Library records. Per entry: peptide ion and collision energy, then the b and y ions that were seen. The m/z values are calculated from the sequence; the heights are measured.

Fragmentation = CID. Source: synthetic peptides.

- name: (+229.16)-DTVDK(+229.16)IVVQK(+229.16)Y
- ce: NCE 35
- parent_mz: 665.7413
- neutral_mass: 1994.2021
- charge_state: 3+
#M/Z | Height | Annotation
345.20 | 19 | b1
446.24 | 10 | b2
509.30 | 46 | b5++
539.34 | 28 | y2
545.31 | 14 | b3
565.84 | 72 | b6++
615.38 | 100 | b7++
667.40 | 1 | y3
668.44 | 13 | y7++
725.96 | 16 | y8++
728.94 | 26 | b9++
766.47 | 59 | y4
775.49 | 10 | y9++
826.01 | 57 | y10++
865.53 | 45 | y5
978.62 | 10 | y6
1017.60 | 1 | b5
1130.68 | 3 | b6
1229.75 | 4 | b7
1328.82 | 4 | b8

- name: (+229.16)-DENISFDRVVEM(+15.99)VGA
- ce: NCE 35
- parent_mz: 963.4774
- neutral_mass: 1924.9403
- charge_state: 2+
#M/Z | Height | Annotation
345.20 | 25 | b1
474.24 | 12 | b2
588.28 | 25 | b3
701.37 | 25 | b4
702.87 | 12 | b10++
767.39 | 100 | b11++
840.91 | 62 | b12++
876.46 | 75 | y8
890.44 | 62 | b13++
918.95 | 25 | b14++
1050.49 | 100 | b7
1225.59 | 12 | y11

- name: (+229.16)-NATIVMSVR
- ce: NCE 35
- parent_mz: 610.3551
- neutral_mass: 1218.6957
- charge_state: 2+
#M/Z | Height | Annotation
175.12 | 13 | y1
246.63 | 1 | y4++
274.19 | 4 | y2
344.21 | 45 | b1
361.22 | 7 | y3
415.25 | 24 | b2
492.26 | 18 | y4
516.30 | 39 | b3
591.33 | 39 | y5
629.38 | 79 | b4
704.41 | 24 | y6
728.45 | 100 | b5
805.46 | 45 | y7
859.49 | 49 | b6
876.50 | 48 | y8
946.52 | 34 | b7
1045.59 | 22 | b8